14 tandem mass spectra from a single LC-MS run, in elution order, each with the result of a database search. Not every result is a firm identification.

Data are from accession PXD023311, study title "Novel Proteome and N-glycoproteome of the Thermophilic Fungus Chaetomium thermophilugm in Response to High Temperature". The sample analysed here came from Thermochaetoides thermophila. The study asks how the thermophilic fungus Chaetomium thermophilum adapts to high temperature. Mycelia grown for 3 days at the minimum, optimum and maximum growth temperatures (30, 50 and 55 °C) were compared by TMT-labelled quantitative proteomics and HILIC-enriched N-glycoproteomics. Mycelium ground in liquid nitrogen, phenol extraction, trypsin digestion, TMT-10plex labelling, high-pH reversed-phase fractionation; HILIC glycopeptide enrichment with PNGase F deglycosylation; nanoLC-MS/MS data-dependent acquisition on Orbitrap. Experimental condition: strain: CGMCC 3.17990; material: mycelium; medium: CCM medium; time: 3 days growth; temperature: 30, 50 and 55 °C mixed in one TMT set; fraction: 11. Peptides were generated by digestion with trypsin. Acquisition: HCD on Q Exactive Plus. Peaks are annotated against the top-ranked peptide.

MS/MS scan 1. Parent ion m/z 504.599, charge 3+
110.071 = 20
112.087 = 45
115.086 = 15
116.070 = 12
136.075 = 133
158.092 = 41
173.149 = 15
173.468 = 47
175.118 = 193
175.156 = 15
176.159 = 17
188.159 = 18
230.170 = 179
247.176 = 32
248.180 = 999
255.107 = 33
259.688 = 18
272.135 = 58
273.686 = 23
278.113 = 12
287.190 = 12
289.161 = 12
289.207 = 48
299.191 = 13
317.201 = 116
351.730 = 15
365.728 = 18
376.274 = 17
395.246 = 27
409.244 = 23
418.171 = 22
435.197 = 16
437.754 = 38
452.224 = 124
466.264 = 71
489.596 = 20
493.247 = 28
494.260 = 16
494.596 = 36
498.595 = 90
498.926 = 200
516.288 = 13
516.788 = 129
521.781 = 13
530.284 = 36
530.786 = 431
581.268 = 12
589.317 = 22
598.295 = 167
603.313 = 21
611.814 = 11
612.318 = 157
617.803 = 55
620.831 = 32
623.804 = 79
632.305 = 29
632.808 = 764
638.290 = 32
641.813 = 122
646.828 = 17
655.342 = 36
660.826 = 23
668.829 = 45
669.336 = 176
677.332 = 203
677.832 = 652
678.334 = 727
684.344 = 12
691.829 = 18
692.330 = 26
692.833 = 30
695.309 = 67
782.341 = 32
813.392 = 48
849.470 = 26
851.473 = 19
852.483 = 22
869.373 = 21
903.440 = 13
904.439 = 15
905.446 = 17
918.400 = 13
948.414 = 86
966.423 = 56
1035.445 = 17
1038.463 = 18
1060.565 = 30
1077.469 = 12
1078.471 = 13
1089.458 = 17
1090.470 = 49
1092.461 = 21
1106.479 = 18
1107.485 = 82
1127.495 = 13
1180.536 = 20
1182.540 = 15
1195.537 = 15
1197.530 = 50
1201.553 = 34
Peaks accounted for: -
Proposed sequence: not identified

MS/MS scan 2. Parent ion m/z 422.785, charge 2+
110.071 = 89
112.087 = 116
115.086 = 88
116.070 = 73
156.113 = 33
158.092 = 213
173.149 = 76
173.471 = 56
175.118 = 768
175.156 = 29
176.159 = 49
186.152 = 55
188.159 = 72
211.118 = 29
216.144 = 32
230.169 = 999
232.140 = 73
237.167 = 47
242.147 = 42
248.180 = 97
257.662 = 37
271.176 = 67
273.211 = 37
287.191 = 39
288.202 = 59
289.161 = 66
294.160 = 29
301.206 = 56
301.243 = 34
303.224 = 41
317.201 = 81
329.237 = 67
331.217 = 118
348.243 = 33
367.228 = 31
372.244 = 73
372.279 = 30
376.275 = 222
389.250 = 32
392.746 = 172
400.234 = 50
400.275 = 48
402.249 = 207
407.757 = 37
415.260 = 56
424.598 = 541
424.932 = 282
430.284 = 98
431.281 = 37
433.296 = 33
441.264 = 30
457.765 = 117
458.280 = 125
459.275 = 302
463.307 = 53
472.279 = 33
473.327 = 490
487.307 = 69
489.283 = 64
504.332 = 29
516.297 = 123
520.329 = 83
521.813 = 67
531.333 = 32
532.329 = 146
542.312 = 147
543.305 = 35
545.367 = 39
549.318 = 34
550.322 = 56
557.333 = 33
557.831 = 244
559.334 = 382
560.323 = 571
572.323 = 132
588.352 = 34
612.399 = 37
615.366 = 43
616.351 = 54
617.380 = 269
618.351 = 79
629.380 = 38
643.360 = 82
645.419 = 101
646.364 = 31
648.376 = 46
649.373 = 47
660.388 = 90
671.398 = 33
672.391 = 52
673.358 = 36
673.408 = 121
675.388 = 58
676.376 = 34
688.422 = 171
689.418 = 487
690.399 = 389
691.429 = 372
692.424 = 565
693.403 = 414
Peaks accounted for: -
Proposed sequence: not identified

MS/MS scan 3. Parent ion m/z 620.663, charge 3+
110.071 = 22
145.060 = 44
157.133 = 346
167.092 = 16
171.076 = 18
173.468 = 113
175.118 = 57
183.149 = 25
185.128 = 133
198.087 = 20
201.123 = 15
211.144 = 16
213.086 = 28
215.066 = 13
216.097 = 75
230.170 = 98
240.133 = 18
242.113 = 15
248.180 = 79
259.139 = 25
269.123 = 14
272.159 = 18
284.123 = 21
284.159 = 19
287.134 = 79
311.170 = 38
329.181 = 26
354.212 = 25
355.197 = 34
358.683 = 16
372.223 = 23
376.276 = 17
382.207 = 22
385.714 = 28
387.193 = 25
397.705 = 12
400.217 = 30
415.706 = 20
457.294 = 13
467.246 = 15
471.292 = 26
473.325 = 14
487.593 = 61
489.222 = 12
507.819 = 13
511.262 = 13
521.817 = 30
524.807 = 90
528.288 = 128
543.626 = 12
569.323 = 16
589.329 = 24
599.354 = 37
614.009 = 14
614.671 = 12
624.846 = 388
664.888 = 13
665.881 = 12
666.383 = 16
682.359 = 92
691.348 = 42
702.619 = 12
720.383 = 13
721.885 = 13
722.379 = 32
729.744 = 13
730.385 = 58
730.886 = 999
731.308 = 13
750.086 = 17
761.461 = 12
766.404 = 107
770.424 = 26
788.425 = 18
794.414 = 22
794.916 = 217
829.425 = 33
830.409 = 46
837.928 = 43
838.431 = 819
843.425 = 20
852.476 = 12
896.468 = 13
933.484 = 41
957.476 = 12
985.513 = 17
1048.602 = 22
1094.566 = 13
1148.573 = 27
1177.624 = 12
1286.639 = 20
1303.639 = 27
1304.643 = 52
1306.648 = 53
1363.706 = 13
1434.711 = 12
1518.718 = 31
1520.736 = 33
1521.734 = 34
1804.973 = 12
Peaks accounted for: -
Proposed sequence: not identified

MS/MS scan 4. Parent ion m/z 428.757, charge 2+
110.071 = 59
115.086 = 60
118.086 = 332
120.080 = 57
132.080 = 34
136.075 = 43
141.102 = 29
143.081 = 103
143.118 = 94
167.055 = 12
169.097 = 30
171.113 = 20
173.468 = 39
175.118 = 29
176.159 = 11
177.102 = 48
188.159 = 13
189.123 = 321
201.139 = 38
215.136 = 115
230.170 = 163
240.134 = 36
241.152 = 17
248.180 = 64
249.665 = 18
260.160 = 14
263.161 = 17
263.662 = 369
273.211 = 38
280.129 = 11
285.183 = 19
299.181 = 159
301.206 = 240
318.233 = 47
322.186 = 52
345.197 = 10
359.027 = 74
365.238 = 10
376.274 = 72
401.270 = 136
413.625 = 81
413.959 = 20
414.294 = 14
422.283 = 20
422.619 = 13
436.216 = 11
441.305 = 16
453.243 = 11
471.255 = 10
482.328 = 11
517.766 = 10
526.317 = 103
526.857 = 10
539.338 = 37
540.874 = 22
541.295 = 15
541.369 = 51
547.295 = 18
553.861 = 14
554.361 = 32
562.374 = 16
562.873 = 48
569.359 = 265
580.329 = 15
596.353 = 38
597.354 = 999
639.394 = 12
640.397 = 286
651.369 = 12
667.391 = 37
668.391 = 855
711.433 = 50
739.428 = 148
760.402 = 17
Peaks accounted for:
ion	m/z
y1+	118.086
y2+	189.123
y3+	260.160
b1+	301.206
b3+	526.317
b4+	597.354
b5+	668.391
b6+	739.428
y2-H2O+	171.113
b4-NH3+	580.329
b5-NH3+	651.369
a1+	273.211
a2+	401.270
a4+	569.359
a5+	640.397
a6+	711.433
int AA-CO	115.086
int PA-CO	141.102
int AA	143.081
int PA	169.097
int PAA	240.134
tag ion	230.170
Proposed sequence: [TMT6plex]-AQPAAAV
How sure: tentative, 45%
Lower-ranked matches: -

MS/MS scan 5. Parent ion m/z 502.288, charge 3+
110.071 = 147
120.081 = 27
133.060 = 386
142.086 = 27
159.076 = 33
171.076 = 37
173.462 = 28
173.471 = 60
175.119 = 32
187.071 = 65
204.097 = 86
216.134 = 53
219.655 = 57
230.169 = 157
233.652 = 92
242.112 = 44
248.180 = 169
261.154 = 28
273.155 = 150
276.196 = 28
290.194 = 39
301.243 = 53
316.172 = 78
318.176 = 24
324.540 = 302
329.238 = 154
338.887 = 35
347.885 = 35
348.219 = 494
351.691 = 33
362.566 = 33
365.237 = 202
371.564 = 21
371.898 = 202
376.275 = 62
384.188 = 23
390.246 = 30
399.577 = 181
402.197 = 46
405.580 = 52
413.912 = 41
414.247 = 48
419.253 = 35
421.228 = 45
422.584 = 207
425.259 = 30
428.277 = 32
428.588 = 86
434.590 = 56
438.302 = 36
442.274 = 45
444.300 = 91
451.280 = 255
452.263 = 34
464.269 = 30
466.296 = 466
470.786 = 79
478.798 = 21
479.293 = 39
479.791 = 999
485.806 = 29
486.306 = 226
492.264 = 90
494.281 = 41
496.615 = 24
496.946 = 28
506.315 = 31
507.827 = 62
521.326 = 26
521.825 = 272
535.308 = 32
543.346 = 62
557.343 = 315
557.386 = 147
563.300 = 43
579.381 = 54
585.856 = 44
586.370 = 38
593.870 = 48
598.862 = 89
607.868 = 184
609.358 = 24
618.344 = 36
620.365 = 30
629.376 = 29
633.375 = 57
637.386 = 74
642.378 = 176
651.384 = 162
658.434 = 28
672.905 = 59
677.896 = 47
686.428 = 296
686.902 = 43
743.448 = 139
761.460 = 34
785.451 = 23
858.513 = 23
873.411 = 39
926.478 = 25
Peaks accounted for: -
Proposed sequence: unassigned

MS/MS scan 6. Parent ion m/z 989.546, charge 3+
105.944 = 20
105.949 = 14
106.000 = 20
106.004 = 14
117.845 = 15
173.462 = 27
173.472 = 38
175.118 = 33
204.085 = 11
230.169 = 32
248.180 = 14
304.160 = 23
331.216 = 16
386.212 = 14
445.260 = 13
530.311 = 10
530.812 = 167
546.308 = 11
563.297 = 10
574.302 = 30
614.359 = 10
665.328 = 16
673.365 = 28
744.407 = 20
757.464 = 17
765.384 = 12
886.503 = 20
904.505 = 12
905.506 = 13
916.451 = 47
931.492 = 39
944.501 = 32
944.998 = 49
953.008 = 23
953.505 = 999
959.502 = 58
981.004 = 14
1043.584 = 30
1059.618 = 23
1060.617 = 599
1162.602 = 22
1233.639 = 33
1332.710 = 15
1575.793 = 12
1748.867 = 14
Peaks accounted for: -
Proposed sequence: unassigned

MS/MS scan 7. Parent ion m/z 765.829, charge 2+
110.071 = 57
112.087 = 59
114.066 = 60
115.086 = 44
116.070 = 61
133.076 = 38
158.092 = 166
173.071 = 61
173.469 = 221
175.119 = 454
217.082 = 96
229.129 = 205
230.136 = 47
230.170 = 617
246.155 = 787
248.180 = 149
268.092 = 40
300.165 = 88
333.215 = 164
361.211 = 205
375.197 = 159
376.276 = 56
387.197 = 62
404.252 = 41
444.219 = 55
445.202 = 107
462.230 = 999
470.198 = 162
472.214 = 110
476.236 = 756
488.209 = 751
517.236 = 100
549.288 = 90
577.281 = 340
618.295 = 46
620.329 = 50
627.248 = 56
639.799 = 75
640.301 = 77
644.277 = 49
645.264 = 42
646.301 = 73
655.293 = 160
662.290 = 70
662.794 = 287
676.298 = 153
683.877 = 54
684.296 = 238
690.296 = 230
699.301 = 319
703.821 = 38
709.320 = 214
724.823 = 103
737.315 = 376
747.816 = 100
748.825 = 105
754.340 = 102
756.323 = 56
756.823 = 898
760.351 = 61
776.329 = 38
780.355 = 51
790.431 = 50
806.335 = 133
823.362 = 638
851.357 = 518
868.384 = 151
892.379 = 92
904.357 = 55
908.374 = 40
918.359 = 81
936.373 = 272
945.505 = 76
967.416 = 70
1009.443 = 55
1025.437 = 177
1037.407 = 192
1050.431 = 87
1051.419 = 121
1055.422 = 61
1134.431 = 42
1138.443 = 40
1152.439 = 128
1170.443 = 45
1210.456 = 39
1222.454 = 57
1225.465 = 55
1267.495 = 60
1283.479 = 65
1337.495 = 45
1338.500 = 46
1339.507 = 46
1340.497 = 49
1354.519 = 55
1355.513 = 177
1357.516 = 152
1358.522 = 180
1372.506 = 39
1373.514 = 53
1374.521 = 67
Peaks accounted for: -
Proposed sequence: no confident match

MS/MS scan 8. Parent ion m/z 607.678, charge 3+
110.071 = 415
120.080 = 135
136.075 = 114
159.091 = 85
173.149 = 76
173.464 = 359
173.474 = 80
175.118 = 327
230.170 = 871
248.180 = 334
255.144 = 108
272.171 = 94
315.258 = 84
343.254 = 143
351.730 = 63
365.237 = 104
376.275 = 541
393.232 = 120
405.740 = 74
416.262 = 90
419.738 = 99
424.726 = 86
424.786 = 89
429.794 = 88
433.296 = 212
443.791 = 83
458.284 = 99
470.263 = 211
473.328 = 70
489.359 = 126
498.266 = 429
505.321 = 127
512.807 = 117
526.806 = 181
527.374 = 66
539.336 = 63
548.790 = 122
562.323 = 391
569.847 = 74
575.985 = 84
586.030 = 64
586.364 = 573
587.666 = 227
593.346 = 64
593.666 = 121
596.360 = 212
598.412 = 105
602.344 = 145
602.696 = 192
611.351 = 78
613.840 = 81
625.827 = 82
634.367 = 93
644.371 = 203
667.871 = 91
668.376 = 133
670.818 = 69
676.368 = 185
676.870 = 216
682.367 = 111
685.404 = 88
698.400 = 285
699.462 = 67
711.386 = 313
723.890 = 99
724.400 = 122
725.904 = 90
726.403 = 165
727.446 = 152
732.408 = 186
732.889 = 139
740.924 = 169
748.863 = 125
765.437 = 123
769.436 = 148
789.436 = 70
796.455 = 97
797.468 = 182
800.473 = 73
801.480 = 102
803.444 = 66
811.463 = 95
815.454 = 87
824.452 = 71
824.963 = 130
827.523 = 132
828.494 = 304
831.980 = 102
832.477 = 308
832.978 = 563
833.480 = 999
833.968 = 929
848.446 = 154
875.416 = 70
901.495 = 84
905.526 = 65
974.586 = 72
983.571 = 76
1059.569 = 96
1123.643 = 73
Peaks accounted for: -
Proposed sequence: unknown

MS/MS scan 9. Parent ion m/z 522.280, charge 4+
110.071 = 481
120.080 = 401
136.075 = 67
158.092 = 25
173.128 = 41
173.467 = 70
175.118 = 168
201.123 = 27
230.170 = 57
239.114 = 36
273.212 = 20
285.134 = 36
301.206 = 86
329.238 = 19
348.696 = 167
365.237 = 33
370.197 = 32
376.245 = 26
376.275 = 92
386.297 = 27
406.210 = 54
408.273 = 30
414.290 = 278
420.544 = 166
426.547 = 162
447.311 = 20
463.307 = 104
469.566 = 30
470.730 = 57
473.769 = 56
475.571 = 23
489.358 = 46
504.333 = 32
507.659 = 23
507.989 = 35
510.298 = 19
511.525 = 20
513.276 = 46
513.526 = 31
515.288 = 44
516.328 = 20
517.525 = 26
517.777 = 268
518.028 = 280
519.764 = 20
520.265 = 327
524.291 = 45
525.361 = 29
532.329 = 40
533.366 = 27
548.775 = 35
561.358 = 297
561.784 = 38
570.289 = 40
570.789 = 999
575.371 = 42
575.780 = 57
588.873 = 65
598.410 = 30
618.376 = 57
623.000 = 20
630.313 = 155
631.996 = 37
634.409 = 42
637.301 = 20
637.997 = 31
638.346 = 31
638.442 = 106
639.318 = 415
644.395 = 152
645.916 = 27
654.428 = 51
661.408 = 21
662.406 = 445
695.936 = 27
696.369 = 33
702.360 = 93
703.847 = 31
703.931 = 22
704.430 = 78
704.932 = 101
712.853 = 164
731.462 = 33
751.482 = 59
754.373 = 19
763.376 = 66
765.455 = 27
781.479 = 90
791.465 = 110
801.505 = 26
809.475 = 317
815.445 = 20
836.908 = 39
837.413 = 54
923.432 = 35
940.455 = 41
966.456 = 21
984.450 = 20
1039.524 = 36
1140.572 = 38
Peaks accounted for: -
Proposed sequence: unknown

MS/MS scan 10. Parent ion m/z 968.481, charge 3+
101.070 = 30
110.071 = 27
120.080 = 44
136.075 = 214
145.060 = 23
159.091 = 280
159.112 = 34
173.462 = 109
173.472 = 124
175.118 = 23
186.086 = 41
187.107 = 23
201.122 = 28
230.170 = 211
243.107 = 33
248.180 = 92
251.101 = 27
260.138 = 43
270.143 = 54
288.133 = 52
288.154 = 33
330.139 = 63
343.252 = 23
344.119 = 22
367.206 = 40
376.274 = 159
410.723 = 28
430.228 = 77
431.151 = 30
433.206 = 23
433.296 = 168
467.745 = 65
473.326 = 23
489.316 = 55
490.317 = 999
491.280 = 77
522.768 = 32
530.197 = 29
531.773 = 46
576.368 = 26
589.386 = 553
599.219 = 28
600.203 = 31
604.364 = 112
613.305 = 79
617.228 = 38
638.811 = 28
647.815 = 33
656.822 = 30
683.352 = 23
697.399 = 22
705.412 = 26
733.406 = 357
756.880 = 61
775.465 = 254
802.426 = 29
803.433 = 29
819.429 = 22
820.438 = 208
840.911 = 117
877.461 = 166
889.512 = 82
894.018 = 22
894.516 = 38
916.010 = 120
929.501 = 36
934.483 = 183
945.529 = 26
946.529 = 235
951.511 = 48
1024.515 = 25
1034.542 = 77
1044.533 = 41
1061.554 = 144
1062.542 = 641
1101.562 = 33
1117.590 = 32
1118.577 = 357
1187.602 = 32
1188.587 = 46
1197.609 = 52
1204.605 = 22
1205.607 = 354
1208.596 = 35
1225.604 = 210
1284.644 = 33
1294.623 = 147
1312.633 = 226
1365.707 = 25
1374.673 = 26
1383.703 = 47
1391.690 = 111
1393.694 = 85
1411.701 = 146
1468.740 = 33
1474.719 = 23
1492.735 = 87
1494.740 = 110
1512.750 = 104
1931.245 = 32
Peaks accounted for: -
Proposed sequence: unidentified

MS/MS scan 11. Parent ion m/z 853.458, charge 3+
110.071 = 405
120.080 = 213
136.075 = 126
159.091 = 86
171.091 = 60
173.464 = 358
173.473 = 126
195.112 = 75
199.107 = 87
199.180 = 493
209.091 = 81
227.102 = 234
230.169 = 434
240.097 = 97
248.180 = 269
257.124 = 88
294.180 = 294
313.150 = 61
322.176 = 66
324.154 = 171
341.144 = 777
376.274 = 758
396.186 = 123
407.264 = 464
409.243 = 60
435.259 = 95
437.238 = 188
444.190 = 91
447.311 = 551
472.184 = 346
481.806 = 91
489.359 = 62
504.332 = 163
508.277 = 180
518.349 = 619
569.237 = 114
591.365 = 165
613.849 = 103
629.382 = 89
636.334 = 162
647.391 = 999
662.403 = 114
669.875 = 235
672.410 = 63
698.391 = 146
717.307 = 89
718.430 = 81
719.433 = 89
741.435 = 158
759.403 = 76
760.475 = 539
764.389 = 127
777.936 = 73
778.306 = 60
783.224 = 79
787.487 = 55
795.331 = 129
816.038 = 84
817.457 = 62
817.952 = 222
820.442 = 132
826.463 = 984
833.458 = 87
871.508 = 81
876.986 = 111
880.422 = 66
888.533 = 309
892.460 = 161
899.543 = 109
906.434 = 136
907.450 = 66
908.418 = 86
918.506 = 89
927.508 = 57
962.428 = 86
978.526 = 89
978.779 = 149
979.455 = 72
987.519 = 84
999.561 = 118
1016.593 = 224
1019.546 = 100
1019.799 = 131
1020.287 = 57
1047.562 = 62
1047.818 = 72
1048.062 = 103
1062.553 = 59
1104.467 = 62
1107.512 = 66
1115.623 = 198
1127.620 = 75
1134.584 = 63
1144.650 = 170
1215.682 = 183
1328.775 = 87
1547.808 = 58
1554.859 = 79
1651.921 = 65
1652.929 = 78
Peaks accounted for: -
Proposed sequence: unassigned

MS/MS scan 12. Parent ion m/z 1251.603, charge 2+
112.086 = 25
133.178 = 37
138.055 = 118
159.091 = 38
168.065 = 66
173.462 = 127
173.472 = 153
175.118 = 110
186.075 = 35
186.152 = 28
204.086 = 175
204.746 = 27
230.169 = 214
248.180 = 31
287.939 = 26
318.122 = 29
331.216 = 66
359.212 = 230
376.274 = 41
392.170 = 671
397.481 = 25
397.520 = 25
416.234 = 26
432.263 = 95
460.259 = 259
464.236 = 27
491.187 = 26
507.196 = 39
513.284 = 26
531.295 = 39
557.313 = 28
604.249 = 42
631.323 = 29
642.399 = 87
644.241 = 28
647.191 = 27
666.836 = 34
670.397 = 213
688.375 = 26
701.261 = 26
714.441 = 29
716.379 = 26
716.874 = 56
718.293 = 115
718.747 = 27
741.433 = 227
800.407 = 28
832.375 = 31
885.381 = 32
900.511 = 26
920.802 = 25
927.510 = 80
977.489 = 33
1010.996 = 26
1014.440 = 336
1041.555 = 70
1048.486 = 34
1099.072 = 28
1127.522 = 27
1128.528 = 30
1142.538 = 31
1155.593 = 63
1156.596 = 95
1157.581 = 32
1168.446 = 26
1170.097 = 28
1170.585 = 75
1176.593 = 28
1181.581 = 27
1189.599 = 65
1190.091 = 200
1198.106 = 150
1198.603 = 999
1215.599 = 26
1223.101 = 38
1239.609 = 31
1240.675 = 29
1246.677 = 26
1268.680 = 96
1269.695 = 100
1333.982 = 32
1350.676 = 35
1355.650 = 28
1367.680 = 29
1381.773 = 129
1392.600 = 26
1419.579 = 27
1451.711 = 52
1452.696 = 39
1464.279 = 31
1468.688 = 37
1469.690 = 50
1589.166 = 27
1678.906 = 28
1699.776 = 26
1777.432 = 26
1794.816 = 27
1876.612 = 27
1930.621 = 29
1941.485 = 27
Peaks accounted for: -
Proposed sequence: no peptide assigned

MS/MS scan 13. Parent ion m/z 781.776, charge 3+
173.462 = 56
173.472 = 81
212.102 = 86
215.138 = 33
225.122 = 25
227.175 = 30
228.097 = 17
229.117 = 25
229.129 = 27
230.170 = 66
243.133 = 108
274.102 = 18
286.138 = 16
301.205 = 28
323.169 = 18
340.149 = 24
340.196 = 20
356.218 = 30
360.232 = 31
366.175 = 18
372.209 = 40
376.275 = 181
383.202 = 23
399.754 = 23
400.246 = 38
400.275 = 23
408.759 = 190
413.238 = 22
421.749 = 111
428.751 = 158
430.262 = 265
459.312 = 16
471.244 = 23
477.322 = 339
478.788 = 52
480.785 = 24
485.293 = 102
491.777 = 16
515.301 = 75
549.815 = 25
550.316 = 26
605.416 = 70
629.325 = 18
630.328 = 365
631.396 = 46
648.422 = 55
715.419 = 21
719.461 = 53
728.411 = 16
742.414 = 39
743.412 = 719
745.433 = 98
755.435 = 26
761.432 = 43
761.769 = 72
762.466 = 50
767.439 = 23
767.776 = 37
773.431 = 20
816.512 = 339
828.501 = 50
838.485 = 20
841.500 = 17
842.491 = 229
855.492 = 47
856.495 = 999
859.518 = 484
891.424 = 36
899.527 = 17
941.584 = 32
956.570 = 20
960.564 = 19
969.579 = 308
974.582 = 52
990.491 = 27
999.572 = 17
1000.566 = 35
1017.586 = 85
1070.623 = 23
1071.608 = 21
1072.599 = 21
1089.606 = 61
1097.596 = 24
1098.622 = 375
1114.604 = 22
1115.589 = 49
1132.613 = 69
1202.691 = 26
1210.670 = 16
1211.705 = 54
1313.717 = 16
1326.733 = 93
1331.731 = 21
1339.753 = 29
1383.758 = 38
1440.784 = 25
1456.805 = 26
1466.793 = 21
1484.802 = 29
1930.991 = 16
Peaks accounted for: -
Proposed sequence: no confident match

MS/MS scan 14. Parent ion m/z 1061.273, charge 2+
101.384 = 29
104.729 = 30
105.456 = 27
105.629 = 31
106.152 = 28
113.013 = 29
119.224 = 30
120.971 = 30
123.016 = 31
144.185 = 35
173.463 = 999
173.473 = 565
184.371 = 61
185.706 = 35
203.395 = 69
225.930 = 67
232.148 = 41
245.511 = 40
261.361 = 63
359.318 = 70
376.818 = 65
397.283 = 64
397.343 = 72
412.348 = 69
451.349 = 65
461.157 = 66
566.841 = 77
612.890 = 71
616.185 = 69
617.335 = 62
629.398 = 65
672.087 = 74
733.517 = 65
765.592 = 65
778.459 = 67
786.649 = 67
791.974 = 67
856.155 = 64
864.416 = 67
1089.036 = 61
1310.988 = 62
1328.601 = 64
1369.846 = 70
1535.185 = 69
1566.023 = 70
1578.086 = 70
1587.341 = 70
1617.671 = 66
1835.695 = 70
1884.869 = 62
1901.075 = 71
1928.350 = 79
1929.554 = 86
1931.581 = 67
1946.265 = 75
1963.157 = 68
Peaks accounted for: -
Proposed sequence: unknown